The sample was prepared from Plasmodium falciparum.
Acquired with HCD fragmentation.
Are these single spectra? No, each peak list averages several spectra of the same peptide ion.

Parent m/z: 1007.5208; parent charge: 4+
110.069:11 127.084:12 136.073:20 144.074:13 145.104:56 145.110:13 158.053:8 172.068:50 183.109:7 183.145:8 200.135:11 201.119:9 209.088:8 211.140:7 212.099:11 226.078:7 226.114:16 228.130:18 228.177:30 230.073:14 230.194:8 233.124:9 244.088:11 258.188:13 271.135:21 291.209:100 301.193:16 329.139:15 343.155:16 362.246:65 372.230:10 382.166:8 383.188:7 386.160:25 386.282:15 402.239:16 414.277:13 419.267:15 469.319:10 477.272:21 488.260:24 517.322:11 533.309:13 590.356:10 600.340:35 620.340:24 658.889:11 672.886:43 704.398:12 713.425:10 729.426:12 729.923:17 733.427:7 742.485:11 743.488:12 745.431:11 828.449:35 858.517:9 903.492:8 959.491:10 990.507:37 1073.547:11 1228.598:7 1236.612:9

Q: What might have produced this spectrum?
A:
1. (+144.10)-LNDILDMIK(+144.10)LPESENLDNDLK(+144.10)T(+79.97)PC(+57.02)ISNQK(+144.10): 90%
2. (+144.10)-LNDILDMIK(+144.10)LPES(+79.97)ENLDNDLK(+144.10)TPC(+57.02)ISNQK(+144.10): 10%

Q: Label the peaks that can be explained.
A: 291.209 (y1), 419.267 (y2), 533.309 (y3), 620.340 (y4), 733.427 (y5), 990.507 (y7), 258.188 (b1), 372.230 (b2), 600.340 (b4), 713.425 (b5), 828.449 (b6), 959.491 (b7), 672.886 (b9++), 729.426 (b10++), 402.239 (y2-NH3), 1073.547 (y8-H3PO4), 729.923 (y10-H3PO4++), 1236.612 (y19-H3PO4++), 230.194 (a1), 343.155 (internal-NDI), 517.322 (internal-MIK(+144.10)), 145.110 (tag ion)